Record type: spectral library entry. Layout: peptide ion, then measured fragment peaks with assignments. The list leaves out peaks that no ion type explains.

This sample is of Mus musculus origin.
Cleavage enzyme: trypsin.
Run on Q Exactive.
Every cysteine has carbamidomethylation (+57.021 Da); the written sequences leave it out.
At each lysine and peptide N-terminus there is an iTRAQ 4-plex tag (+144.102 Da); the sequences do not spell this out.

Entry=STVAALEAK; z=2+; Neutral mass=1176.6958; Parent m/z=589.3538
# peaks
1) {145.1080, 36} "intact tag"
2) {204.1450, 12} "a1"
3) {232.1400, 19} "b1"
4) {291.2150, 76} "y1"
5) {305.1940, 7} "a2"
6) {315.1790, 13} "b2-H2O"
7) {333.1890, 40} "b2"
8) {362.2520, 100} "y2"
9) {404.2630, 26} "a3"
10) {414.2470, 13} "b3-H2O"
11) {432.2570, 43} "b3"
12) {473.2830, 16} "y3-H2O"
13) {491.2940, 44} "y3"
14) {503.2950, 64} "b4"
15) {574.3320, 47} "b5"
16) {580.3480, 7} "precursor-H2O 2+"
17) {604.3790, 44} "y4"
18) {675.4160, 54} "y5"
19) {687.4170, 13} "b6"
20) {746.4530, 71} "y6"
21) {816.4600, 10} "b7"
22) {845.5220, 21} "y7"
23) {946.5700, 24} "y8"
Assignment confidence: 0.99

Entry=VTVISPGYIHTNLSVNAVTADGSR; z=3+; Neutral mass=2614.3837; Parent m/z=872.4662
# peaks
1) {110.0710, 73} "imm H"
2) {136.0760, 60} "imm Y"
3) {145.1090, 47} "intact tag"
4) {155.0820, 9} "PG internal"
5) {158.0930, 12} "y1-NH3"
6) {173.1280, 10} "TV-CO internal"
7) {175.1190, 62} "y1"
8) {201.1230, 12} "TV internal"
9) {216.0980, 10} "TN internal"
10) {239.1140, 12} "HT internal"
11) {242.1140, 8} "SPG internal"
12) {244.1780, 14} "b1"
13) {318.1450, 18} "PGY internal"
14) {319.1720, 100} "y3"
15) {327.2150, 10} "b2-H2O"
16) {345.2250, 33} "b2"
17) {416.2990, 16} "a3"
18) {426.2830, 15} "b3-H2O"
19) {444.2940, 71} "b3"
20) {557.3780, 33} "b4"
21) {606.2840, 12} "y6"
22) {626.4000, 25} "b5-H2O"
23) {644.4110, 33} "b5"
24) {776.3910, 10} "y8"
25) {798.4850, 18} "b7"
26) {890.4310, 19} "y9"
27) {961.5470, 10} "b8"
28) {989.4980, 11} "y10"
29) {1076.5320, 33} "y11"
30) {1189.6200, 18} "y12"
31) {1303.6570, 21} "y13"
32) {1404.7061, 26} "y14"
Assignment confidence: 0.99

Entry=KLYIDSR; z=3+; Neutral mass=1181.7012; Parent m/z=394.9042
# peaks
1) {112.0870, 5} "imm R-NH3"
2) {136.0760, 30} "imm Y"
3) {145.1080, 36} "intact tag"
4) {158.0920, 17} "y1-NH3"
5) {175.1190, 33} "y1"
6) {209.1560, 27} "b1 2+"
7) {244.1400, 4} "y2-H2O"
8) {245.1240, 12} "y2-NH3"
9) {262.1510, 100} "y2"
10) {265.6980, 12} "b2 2+"
11) {347.2300, 14} "b3 2+"
12) {360.1510, 5} "y3-NH3"
13) {377.1750, 7} "y3"
14) {417.3060, 5} "b1"
15) {461.2860, 5} "b5 2+"
16) {490.2620, 7} "y4"
17) {530.3910, 4} "b2"
18) {653.3250, 8} "y5"
19) {766.4100, 6} "y6"
Assignment confidence: 0.90

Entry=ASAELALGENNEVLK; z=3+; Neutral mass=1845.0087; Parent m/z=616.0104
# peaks
1) {102.0550, 6} "imm E"
2) {145.1080, 35} "intact tag"
3) {187.0710, 9} "GE internal"
4) {216.1460, 6} "b1"
5) {226.0820, 5} "EN-H2O internal"
6) {244.0930, 5} "EN internal"
7) {291.2150, 100} "y1"
8) {303.1790, 7} "b2"
9) {358.1350, 5} "ENN internal"
10) {374.2150, 13} "b3"
11) {404.2990, 73} "y2"
12) {475.2630, 8} "a4"
13) {503.2580, 71} "b4"
14) {503.3670, 30} "y3"
15) {632.4090, 10} "y4"
16) {669.3660, 5} "b6-H2O"
17) {687.3800, 83} "b6"
18) {746.4530, 7} "y5"
19) {800.4650, 9} "b7"
20) {857.4850, 14} "b8"
21) {860.4960, 8} "y6"
22) {1029.5310, 6} "y8-NH3"
23) {1046.5620, 5} "y8"
Assignment confidence: 0.99